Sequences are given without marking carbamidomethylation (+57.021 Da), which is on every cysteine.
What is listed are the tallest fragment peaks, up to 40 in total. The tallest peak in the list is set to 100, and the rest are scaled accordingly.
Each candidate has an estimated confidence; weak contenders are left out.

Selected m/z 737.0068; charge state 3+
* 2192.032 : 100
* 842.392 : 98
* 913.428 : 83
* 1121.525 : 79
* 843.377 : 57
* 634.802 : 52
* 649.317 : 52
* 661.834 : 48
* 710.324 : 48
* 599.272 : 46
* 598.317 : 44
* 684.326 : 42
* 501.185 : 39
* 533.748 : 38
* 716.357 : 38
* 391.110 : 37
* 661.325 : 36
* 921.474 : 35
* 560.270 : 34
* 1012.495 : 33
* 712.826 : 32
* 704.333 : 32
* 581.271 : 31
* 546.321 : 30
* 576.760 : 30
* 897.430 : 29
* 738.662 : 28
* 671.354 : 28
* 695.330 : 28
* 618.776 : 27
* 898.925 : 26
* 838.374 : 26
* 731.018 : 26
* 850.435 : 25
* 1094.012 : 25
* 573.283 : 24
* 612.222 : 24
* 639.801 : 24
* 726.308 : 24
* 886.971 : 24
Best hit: GTGTVENHGNVMVAGTSTDSFK, probability 90%
Mods: none | Molecular formula: C91H145N27O35S | Theoretical neutral mass: 2208.0117 Da | Error: -5.9 ppm | Backbone bonds with an ion: 6 of 21 | From protein: T9SS C-terminal target domain-containing protein (D1632_04700, A0A3M7LCL1) | Protein positions: 50-71 | Species: Chryseobacterium nematophagum
Ion assignments:
* 533.748 = b11(2+)
* 599.272 = b12(2+)
* 639.801 = b13-18(2+)
* 684.326 = y6
* 704.333 = b15-17(2+)
* 712.826 = b15(2+)
* 731.018 = p-18(3+)
* 842.392 = y8
* 913.428 = y9
* 1012.495 = y10

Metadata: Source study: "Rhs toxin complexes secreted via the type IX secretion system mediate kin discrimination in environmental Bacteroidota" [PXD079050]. The specimen is from Chryseobacterium nematophagum. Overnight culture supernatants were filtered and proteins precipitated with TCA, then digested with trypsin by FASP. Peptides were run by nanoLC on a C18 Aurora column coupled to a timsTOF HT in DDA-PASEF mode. The sample: material: culture supernatant (secreted proteins); genotype: wild type; time: overnight culture; extract: TCA precipitation. The protease used was trypsin. MS used: timsTOF HT.